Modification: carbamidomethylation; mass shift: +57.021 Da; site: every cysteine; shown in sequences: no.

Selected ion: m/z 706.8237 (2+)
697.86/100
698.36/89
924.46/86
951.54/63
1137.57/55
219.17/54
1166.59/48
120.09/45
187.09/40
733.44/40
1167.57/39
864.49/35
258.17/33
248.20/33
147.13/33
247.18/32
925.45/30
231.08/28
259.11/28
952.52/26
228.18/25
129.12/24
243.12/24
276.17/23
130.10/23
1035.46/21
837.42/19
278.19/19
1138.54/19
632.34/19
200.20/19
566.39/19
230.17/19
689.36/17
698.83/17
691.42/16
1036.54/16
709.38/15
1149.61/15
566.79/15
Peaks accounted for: y1 +K (147.13), y5 (632.34), y6 +T (733.44), y7 +M (864.49), y8 +S (951.54), y10 +GE (1137.57), y1-H2O (129.12), b2-H2O (258.17), a2 (248.20), y2 or b2 (276.17), precursor-H2O²⁺ (697.86), Imm-F (120.09), y8 13C (952.52), y10 13C (1138.54)
Rank 1: QFGESMTQEVEK
ID confidence: 0.99
Competing matches: none
Modifications: none
Elemental formula: C59H93N15O23S
Precursor error: +2.8 ppm
Backbone bonds with an ion: 6 of 11
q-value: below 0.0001
Observed mass: 1411.633 Da
Order not fixed by the main ion series: Q1-F2, G3-E4, Q8-E11

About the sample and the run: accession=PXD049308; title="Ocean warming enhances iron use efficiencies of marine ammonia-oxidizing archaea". This sample is of Nitrosopumilus maritimus SCM1 origin. Recorded for this sample: strain: SCM1; material: whole cells; medium: trace metal clean medium with 1 mM ammonia. The digest was prepared with trypsin. Instrument used: Orbitrap Fusion. Expect fragment mass errors of up to 0.5 m/z.